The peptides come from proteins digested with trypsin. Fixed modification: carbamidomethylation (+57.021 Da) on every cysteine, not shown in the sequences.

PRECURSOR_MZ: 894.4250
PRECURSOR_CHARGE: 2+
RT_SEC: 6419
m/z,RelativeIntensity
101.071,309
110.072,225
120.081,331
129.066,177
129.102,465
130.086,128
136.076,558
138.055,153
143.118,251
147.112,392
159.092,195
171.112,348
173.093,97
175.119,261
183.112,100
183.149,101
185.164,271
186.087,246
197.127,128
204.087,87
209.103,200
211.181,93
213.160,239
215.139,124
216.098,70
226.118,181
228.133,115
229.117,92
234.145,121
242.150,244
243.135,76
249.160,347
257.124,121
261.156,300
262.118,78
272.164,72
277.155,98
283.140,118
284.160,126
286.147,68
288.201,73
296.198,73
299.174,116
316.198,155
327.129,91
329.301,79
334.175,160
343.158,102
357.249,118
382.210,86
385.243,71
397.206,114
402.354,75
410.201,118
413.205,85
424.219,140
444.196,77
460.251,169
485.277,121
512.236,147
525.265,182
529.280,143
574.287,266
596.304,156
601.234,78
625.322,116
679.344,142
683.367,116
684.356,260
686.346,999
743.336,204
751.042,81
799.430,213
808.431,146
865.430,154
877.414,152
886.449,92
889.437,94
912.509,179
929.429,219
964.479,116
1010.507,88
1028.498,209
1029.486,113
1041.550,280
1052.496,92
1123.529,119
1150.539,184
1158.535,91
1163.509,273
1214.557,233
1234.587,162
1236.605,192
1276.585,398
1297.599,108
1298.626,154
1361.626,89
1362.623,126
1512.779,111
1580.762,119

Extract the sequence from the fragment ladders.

The precursor sits at m/z 894.4250 with charge 2+, so the neutral mass is 1786.835 Da.

y ladder, read from the C-terminal end, beginning with water plus a proton (19.018):
y1 147.112: +128.094 = K
y2 261.156: +114.044 = N
y3 424.219: +163.063 = Y
y4 525.265: +101.046 = T
y5 596.304: +71.039 = A
y6 743.336: +147.032 = M(+15.99)
y7 929.429: +186.093 = W
y8 1028.498: +99.069 = V
y10 1214.557: +186.059 = possibly A + D, or E + G (order not shown)
y11 1361.626: +147.069 = F
Step from the last y ion to MH+: 426.22 = an unresolved gap

b ions: N-terminus first, starting mass one proton (1.007):
b2 171.112: +170.105 = possibly A + V, or G + L/I (order not shown)
b3 242.150: +71.038 = A
b4 299.174: +57.024 = G
b6 574.287: +275.113 = possibly F + Q, or K + M(+15.99), or M(+15.99) + Q (order not shown)

Given the precursor mass, the b ion at 299.174 and the y ion at 1361.626 break bonds that are 128.05 apart: Q

Combined: [170.105 Da]AGQF[186.059 Da]VWM(ox)ATYNK. These steps give only the mass of each gap.

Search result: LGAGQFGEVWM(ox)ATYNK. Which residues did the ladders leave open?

- LG: calculated 170.106, observed 170.105
- GE: calculated 186.064, observed 186.059
Total: 1786.835 Da calculated, 1786.835 Da from the precursor.

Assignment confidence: secure, 99%
Fragment ions:
ion	m/z
Q immonium	101.071
F immonium	120.081
y1-H2O	129.102
y1-NH3	130.086
Y immonium	136.076
a2	143.118
y1	147.112
W immonium	159.092
b2	171.112
internal GAG	186.087
b3	242.150
internal AGQ	257.124
y2	261.156
b4	299.174
b5-NH3	410.201
y3	424.219
y4	525.265
b6	574.287
y5	596.304
y6-CH4SO	679.344
y6	743.336
y7	929.429
y8	1028.498
y10	1214.557
y11	1361.626
y11 isotope	1362.623